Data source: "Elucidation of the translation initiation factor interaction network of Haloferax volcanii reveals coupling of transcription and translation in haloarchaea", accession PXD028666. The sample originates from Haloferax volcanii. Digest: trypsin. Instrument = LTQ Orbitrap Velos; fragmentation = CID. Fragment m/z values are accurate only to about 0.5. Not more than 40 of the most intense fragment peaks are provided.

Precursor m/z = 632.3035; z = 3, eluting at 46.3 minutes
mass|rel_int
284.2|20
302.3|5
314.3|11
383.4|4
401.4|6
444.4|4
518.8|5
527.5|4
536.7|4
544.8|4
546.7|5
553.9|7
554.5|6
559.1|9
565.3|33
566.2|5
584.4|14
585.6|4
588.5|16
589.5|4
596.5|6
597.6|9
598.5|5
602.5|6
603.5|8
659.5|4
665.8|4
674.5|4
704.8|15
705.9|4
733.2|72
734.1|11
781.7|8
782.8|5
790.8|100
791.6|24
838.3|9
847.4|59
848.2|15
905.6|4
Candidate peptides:
#1 SDIDGWDAGRYPEKASK: firm, 99%
Calculated monoisotopic mass: 1893.8857 Da
Precursor mass error: +1.6 ppm
Share of listed intensity explained: 56%
Cleavages seen: 8 of 16
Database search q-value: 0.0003
Protein match: Large ribosomal subunit protein uL22 (rpl22, A0A558GB36)
Neutral mass: 1893.889 Da
Peak annotations: 790.8 y14++, 733.2 y13++, 847.4 y15++, 565.3 y15+++, 704.8 y12++, 603.5 y16+++, 553.9 y10++, 659.5 y6, 674.5 b6